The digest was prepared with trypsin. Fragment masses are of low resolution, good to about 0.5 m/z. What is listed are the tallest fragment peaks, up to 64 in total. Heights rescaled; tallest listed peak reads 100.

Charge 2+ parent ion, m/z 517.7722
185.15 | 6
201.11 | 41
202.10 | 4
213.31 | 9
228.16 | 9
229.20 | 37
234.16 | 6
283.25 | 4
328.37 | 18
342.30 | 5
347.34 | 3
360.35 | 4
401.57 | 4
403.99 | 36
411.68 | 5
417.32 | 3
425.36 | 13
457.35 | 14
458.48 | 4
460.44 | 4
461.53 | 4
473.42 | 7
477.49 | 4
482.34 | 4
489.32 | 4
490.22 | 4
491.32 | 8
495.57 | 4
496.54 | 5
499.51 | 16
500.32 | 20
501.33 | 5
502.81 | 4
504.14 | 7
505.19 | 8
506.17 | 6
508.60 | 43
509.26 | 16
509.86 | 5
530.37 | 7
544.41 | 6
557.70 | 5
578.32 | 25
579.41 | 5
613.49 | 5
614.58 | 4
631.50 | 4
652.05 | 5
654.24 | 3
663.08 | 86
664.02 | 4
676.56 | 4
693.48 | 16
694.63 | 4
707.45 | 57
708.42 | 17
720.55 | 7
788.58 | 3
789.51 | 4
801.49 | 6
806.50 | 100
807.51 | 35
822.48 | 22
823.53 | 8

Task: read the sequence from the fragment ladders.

Precursor: m/z 517.7722; charge: 2+; neutral mass: 1033.530 Da.

The y series is read from the C-terminus and starts from water plus a proton (19.018):
y2 234.16: +215.14 = a gap that may be K/Q + S, or N + T (this step gives no order)
y3 347.34: +113.18 = L/I
y5 491.32: +143.98 = a gap that may be G + S (this step gives no order)
y6 578.32: +87.00 = S
y7 707.45: +129.13 = E
y8 806.50: +99.05 = V
End of the y ladder to MH+: 228.04 = a gap that may be D + L/I, or E + V, or M + P, or N + N (this step gives no order)

Beginning at a proton (1.007), read the b ions from the N-terminus:
b2 229.20: +228.19 = a gap that may be D + L/I, or E + V, or M + P, or N + N (this step gives no order)
b3 328.37: +99.17 = V
b4 457.35: +128.98 = E
b5 544.41: +87.06 = S
b6 631.50: +87.09 = S
b8 801.49: +169.99 = a gap that may be A + V, or G + L/I (this step gives no order)
Step from the final b ion to the whole peptide (MH+ - H2O): 215.04 = a gap that may be K/Q + S, or N + T (this step gives no order)

Across the two ladders, b 631.50 to the complement of y 347.34: 56.70 = G

What the steps support is (228.19 Da)VESSGL(215.14 Da); they leave the rest open. Each L may be isoleucine.

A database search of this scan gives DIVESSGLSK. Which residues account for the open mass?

Gap 228.19 -> DI (228.111)
Gap 215.14 -> SK (215.127)
Calculated mass 1033.529 Da; observed 1033.530 Da.

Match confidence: 99%
What each peak is: 806.50 y8, 707.45 y7, 508.60 parent-H2O^2, 201.11 a2, 229.20 b2, 403.99 y8^2, 807.51 y8 iso1, 578.32 y6, 328.37 b3, 708.42 y7 iso1, 457.35 b4, 491.32 y5, 473.42 y5-H2O, 234.16 y2, 801.49 b8, 544.41 b5, 579.41 y6 iso1, 458.48 b4 iso1, 789.51 y8-NH3, 631.50 b6, 788.58 y8-H2O, 347.34 y3